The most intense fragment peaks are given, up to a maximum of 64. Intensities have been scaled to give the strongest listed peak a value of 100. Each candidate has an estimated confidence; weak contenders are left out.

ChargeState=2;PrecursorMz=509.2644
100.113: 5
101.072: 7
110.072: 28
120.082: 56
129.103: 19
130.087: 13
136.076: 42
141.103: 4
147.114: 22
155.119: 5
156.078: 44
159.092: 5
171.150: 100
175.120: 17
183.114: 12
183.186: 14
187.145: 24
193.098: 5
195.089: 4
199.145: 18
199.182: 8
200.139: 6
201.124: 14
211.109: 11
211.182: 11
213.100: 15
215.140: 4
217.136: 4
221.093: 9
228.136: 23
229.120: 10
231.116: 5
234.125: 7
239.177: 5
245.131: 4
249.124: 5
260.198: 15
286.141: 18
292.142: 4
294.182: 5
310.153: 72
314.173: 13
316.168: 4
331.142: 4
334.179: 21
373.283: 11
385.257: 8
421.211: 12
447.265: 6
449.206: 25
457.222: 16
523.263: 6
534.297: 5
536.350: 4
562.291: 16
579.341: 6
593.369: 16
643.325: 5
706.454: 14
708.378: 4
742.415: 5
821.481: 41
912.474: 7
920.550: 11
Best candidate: INFSVFPGH
Probability correct: 0.99
PTMs: none; Elemental formula: C49H68N12O12; Mass error: +6.2 ppm; Backbone bonds with an ion: 6 of 8; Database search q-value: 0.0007; Cleavage: one end was not made by the enzyme; Stretches of unproven order: I1-N2, S4-V5
Explained peaks: y1 at 156.078; y2 at 213.100; y3 at 310.153; y4 at 457.222; y6 at 643.325; b2 at 228.136; b6 at 708.378; y2-H2O at 195.089; y3-H2O at 292.142; b2-NH3 at 211.109; a2 at 200.139; FSV-H2O internal at 316.168; FSV internal at 334.179; imm H at 110.072; imm F at 120.082

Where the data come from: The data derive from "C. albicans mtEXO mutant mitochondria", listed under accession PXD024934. Species of origin: Candida albicans. Recorded for this sample: material: isolated mitochondria; extract: FASP trypsin digest. The digest was prepared with trypsin. Measured on LTQ Orbitrap Elite (HCD).